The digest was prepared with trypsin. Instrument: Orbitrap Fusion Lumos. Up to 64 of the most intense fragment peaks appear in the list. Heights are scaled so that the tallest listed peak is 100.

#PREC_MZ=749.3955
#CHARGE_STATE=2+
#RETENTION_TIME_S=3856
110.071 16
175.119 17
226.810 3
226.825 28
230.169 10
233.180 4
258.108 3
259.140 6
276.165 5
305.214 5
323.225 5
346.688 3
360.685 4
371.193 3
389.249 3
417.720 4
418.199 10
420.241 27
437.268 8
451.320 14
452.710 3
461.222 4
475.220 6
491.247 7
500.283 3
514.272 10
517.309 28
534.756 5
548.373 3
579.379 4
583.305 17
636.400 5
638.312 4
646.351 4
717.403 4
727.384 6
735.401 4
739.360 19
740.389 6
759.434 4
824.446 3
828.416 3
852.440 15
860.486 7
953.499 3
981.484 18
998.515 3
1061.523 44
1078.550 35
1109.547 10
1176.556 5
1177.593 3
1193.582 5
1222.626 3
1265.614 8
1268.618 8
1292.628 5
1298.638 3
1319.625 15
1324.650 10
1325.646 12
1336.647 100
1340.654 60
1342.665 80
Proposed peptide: (tmtpro)-DW(diox)TIEQITR (strong)
Modifications: a TMTpro tag on the N-terminus and dioxidation on W2
Formula: C59[13C]7H105N15[15N]2O22
Error: -2.1 ppm
Matched intensity: 35%
Cleavages seen: 8 of 8
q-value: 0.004
Assignments:
ion	m/z
y1	175.119
y2-NH3	259.140
y2	276.165
cleaved tag	305.214
internal IEQ	371.193
y3	389.249
b1	420.241
y4-NH3	500.283
y4	517.309
b2	638.312
y5	646.351
b3	739.360
prec-H2O^2	740.389
y6	759.434
a4	824.446
b4	852.440
y7	860.486
b5	981.484
y8-NH3	1061.523
y8	1078.550
b6	1109.547
b7	1222.626